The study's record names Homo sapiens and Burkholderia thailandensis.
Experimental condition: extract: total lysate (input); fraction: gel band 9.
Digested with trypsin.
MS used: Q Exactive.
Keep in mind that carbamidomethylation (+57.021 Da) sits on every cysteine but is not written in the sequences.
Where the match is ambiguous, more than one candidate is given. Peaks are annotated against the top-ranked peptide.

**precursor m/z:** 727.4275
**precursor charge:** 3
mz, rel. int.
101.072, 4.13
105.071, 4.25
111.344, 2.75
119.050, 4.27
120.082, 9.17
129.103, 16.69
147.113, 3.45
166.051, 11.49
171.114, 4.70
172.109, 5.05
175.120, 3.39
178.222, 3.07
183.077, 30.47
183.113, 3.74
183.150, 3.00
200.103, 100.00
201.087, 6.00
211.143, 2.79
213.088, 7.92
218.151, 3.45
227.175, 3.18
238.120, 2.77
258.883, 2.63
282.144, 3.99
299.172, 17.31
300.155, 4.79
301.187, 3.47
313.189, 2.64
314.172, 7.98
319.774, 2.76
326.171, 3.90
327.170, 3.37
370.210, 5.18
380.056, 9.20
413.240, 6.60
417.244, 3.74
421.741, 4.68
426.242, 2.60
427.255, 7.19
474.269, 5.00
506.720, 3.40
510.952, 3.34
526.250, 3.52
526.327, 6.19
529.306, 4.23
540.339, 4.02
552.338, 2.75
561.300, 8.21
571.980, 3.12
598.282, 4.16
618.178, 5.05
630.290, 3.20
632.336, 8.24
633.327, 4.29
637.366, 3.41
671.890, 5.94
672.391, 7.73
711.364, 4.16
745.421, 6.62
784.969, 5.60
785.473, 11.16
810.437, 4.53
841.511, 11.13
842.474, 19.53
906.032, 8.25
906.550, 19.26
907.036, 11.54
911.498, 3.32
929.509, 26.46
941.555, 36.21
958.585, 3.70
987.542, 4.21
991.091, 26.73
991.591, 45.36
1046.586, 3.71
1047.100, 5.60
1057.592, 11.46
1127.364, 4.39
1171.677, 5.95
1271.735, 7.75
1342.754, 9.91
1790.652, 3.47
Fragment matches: 101.07: Imm-Q; 129.10: y1-H2O; 147.11: y1; 171.11: int VA; 172.11: a2; 183.08: b2-NH3; 183.15: int PL-CO; 200.10: b2; 201.09: int AE; 211.14: int PL; 218.15: y2; 227.18: int LL; 282.14: b3-NH3; 299.17: b3; 300.16: int VAE; 313.19: int KSP; 314.17: int AEL; 370.21: b4; 413.24: int VAEL; 417.24: y4; 421.74: y9^2; 427.26: int AELL; 474.27: y5; 529.31: y11^2; 561.30: y6; 632.34: y7; 671.89: y14^2; 672.39: y14^2+i; 745.42: y8; 784.97: y16^2; 841.51: y17^2; 842.47: y9; 906.03: y18^2; 911.50: y10-H2O; 929.51: y10; 941.56: y19^2; 991.09: y20^2; 991.59: y20^2+i; 1057.59: y11; 1271.74: y13
Possible sequences:
1. AQVAELLLATLKSPLASGAQAK, probability 0.99
Modifications: none; Calculated monoisotopic mass: 2179.2576 Da; Share of listed intensity explained: 69%